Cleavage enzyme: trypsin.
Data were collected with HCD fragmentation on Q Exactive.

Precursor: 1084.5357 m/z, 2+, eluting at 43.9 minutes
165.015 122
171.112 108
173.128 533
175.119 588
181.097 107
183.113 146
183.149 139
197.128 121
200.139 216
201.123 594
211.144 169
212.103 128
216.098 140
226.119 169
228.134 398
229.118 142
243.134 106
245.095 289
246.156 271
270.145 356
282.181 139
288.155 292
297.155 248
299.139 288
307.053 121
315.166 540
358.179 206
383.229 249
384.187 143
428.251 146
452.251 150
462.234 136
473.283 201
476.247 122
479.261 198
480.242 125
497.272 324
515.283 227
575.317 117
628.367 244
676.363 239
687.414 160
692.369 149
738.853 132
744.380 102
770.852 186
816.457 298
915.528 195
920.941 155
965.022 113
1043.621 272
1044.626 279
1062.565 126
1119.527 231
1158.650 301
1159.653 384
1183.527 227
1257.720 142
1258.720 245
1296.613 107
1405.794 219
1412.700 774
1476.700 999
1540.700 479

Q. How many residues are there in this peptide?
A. 20 residues in total.

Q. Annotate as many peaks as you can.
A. y1 +R = 175.119, y2 +A = 246.156, y4 +TE = 476.247, y5 +V = 575.317, y6 +T = 676.363, y11 = 1183.527, y12 +I = 1296.613, y14 +PM(+15.99) = 1540.700, y14 2+ = 770.852, b2 +SI = 201.123, b3 +S = 288.155, b5 +LN = 515.283, b6 +I = 628.367, y11-CH4SO = 1119.527, y14-CH4SO = 1476.700, y14-CH4SO 2+ = 738.853, b2-H2O = 183.113, b3-H2O = 270.145, b4-H2O = 383.229, b5-H2O = 497.272, a2 = 173.128, SLN-H2O internal = 297.155, SLN internal = 315.166, IPM(+15.99) internal = 358.179, ISLN internal = 428.251

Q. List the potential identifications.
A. SISLNIPM(+15.99)ISASM(+15.99)DTVTEAR [firm]

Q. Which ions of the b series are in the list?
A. b2, b3, b5 and b6.